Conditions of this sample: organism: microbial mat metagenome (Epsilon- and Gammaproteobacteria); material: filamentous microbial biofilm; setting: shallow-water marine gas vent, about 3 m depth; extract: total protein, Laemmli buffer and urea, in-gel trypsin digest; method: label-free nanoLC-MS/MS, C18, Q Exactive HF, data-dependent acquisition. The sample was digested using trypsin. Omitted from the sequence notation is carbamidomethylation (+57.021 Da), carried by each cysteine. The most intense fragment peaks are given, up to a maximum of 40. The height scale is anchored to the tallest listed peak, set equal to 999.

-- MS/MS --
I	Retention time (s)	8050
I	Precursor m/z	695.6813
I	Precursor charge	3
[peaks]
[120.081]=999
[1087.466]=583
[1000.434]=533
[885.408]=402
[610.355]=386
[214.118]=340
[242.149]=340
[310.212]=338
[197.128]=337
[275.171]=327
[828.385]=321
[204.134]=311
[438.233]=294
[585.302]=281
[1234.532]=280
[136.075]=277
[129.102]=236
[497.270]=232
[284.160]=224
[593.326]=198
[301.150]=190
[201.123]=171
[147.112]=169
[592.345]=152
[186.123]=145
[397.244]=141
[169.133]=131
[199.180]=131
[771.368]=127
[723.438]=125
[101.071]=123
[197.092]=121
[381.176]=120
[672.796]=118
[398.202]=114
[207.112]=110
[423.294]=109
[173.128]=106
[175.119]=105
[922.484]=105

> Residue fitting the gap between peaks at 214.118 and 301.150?
Gap of 87.032 observed, consistent with residue mass 87.032 for serine (S).

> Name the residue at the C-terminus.
K, that is, lysine.

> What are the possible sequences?
VNSPVIIQFSN(+0.98)GGGEFYAGK (confident)

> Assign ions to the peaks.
{"101.071": "imm(Q)", "120.081": "imm(F)", "129.102": "y1-H2O", "136.075": "imm(Y)", "147.112": "y1", "169.133": "internal-PV-CO", "186.123": "a2", "197.092": "b2-NH3", "197.128": "internal-PV", "204.134": "y2", "214.118": "b2", "242.149": "internal-IQ", "275.171": "y3", "284.160": "internal-SPV", "301.150": "b3", "310.212": "internal-PVI", "381.176": "b4-NH3", "397.244": "internal-SPVI", "398.202": "b4", "423.294": "internal-PVII", "438.233": "y4", "497.270": "b5", "585.302": "y5", "592.345": "b6-H2O", "593.326": "b6-NH3", "610.355": "b6", "672.796": "y13-H2O²⁺", "723.438": "b7", "771.368": "y7", "828.385": "y8", "885.408": "y9", "1000.434": "y10", "1087.466": "y11", "1234.532": "y12"}

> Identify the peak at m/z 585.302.
The ion at m/z 585.302 is y5, corresponding to the last 5 residues (FYAGK), charge 1+.